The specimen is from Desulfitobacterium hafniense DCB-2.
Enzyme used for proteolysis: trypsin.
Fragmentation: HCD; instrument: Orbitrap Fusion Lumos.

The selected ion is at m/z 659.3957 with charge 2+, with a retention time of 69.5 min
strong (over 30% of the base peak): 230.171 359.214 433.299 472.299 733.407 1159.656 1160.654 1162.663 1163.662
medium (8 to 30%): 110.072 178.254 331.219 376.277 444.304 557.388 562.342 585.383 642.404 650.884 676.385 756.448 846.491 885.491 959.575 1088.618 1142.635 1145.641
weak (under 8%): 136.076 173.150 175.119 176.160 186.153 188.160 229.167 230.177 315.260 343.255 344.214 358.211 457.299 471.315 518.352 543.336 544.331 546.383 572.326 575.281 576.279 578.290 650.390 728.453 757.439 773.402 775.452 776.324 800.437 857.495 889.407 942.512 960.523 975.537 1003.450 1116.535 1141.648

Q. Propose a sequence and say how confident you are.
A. (+229.16)-ELIGNEGK(+229.16) - near certain

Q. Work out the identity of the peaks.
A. 230.171 (whole tag) | 331.219 (a1) | 359.214 (b1) | 376.277 (y1) | 433.299 (y2) | 444.304 (a2) | 472.299 (b2) | 544.331 (y3-H2O) | 557.388 (a3) | 562.342 (y3) | 585.383 (b3) | 642.404 (b4) | 650.390 (p-H2O++) | 650.884 (p-NH3++) | 676.385 (y4) | 728.453 (a5) | 733.407 (y5) | 756.448 (b5) | 846.491 (y6) | 857.495 (a6) | 885.491 (b6) | 942.512 (b7) | 959.575 (y7)